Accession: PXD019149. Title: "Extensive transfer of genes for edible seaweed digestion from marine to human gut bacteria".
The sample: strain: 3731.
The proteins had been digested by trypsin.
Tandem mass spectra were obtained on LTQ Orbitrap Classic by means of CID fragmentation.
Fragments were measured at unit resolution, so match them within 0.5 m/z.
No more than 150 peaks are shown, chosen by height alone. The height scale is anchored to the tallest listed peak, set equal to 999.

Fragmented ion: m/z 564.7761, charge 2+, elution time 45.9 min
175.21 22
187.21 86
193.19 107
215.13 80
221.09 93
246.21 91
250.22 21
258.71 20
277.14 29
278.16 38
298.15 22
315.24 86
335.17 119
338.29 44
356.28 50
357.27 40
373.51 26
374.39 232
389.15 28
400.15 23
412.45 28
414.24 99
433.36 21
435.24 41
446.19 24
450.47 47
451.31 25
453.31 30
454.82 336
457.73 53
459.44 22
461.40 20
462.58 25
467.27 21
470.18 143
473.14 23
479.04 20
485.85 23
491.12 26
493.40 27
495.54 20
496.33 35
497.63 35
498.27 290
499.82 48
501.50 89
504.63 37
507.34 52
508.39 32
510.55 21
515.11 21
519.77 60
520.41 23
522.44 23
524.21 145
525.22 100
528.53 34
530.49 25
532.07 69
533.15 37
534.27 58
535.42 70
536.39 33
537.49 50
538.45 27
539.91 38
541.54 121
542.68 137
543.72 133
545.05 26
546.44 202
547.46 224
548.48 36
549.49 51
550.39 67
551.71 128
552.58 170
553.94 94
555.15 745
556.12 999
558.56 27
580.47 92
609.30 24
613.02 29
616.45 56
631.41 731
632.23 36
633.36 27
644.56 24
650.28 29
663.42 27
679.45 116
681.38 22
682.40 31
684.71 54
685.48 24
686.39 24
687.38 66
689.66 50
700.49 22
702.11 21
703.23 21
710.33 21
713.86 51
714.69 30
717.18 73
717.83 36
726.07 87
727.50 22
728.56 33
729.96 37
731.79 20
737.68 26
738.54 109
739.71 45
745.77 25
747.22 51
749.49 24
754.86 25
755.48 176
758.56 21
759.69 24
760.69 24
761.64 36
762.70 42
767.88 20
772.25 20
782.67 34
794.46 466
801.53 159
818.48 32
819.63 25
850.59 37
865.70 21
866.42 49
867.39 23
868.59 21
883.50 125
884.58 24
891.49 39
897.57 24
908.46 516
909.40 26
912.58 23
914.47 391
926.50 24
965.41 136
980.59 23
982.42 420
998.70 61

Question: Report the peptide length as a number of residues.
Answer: Length: 9 residues.

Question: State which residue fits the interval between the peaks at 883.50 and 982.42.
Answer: For a gap of 98.92, the match is valine (V), with residue mass 99.07.

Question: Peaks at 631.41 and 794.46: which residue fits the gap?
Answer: The spacing comes out at 163.05. That corresponds to tyrosine (Y), residue mass 163.06.

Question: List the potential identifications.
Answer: GYNYAWQVK (very strong, 99%)

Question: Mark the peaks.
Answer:
- y2, 246.21
- y3, 374.39
- y5, 631.41
- y6, 794.46
- y7, 908.46
- y7^2, 454.82
- b2, 221.09
- b3, 335.17
- b4, 498.27
- b6, 755.48
- b7, 883.50
- b8, 982.42
- b8-17, 965.41
- a2, 193.19
- parent-18^2, 556.12
- y5 13C, 632.23
- b7 13C, 884.58
- y7 13C, 909.40

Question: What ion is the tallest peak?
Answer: Peak at m/z 556.12, assigned parent-18^2: the whole peptide after loss of water.

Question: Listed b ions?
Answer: b2, b3, b4, b6, b7 and b8.